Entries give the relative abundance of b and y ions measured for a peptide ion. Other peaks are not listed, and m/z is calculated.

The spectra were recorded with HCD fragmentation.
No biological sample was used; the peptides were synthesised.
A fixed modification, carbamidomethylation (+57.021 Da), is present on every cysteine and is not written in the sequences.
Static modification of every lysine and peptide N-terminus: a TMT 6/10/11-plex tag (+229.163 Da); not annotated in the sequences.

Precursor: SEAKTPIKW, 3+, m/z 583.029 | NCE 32
317.202: 110 b1
437.774: 330 b4++
446.245: 320 b2
488.297: 720 b5++
517.282: 80 b3
562.355: 380 y2
593.366: 430 b7++
615.902: 140 y6++
651.421: 490 y7++
675.439: 60 y3
715.942: 230 y8++
772.492: 1000 y4
873.540: 300 y5
874.540: 140 b4
975.588: 100 b5
1185.724: 80 b7

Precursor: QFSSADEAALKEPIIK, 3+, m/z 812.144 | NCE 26
358.229: 174 b1
376.276: 217 y1
489.360: 87 y2
505.297: 72 b2
592.329: 43 b3
593.402: 130 y6++
649.944: 116 y7++
679.361: 29 b4
685.463: 72 y8++
699.497: 565 y4
720.981: 174 y9++
750.398: 29 b5
785.503: 391 y10++
803.946: 406 b11++
828.539: 188 y5
865.425: 203 b6
868.467: 1000 b12++
878.535: 29 y12++
916.993: 29 b13++
922.051: 72 y13++
965.567: 130 y14++
973.535: 101 b14++
994.468: 72 b7
1030.077: 174 b15++
1039.101: 261 y15++
1065.505: 43 b8
1136.542: 58 b9
1249.626: 29 b10
1298.881: 14 y7

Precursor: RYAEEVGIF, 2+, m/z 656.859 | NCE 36
166.086: 210 y1
279.170: 40 y2
375.211: 120 b4++
386.271: 50 b1
439.732: 620 b5++
489.266: 200 b6++
517.777: 1000 b7++
549.335: 10 b2
574.319: 120 b8++
620.372: 30 b3
749.414: 120 b4
878.457: 470 b5
977.525: 130 b6
1034.547: 970 b7
1147.631: 50 b8

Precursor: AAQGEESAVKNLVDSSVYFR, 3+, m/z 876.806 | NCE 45
175.119: 610 y1
301.207: 720 b1
322.187: 130 y2
372.244: 500 b2
437.209: 40 y7++
485.251: 110 y3
500.303: 390 b3
557.324: 230 b4
584.319: 70 y4
671.351: 80 y5
686.367: 340 b5
715.406: 100 b10++
758.383: 1000 y6
772.428: 170 b11++
778.935: 20 y11++
815.410: 260 b6
828.470: 20 y12++
828.970: 80 b12++
863.988: 10 y13++
873.410: 130 y7
878.504: 30 b13++
902.442: 260 b7
907.504: 20 y14++
936.017: 80 b14++
972.479: 120 y8
973.479: 310 b8
979.533: 20 b15++
1023.049: 10 b16++
1072.547: 150 b9
1085.563: 80 y9
1199.605: 100 y10
1227.650: 10 b19++
1556.863: 20 y11

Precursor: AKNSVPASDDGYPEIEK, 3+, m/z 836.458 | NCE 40
301.207: 80 b1
329.736: 40 b2++
376.276: 560 y1
386.758: 180 b3++
422.753: 80 y5++
430.274: 890 b4++
479.808: 600 b5++
505.318: 550 y2
528.334: 60 b6++
563.853: 140 b7++
607.369: 50 b8++
618.402: 560 y3
658.465: 90 b2
664.882: 130 b9++
722.396: 240 b10++
747.445: 280 y4
750.907: 220 b11++
772.508: 230 b3
844.498: 1000 y5
859.540: 420 b4
958.609: 370 b5
1007.561: 50 y6
1064.583: 130 y7
1126.698: 30 b7
1179.609: 40 y8
1294.636: 20 y9
1328.757: 30 b9
1381.668: 20 y10
1443.784: 40 b10
1452.706: 10 y11
1500.806: 40 b11
1549.758: 30 y12
1663.869: 10 b12

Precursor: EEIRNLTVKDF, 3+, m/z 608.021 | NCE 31
166.086: 91 y1
359.213: 91 b1
379.224: 182 b4++
436.245: 121 b5++
488.255: 636 b2
543.311: 91 b7++
592.845: 61 b8++
601.339: 182 b3
638.371: 273 y3
667.903: 1000 y9++
732.425: 151 y10++
737.440: 242 y4
838.487: 303 y5
951.571: 151 y6
1065.614: 151 y7

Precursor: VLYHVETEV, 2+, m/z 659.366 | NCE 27
247.129: 30 y2
329.239: 40 b1
348.177: 100 y3
371.726: 340 b4++
421.260: 250 b5++
442.323: 30 b2
477.219: 60 y4
485.782: 770 b6++
536.305: 490 b7++
576.288: 30 y5
600.827: 1000 b8++
605.386: 120 b3
713.346: 40 y6
742.445: 210 b4
841.513: 180 b5
970.556: 80 b6

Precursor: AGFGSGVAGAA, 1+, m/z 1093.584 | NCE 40
161.092: 40 y2
218.114: 20 y3
289.151: 20 y4
301.207: 830 b1
358.229: 1000 b2
505.297: 510 b3
562.319: 490 b4
649.351: 580 b5
706.372: 900 b6
805.441: 230 b7
876.478: 110 b8
933.499: 70 b9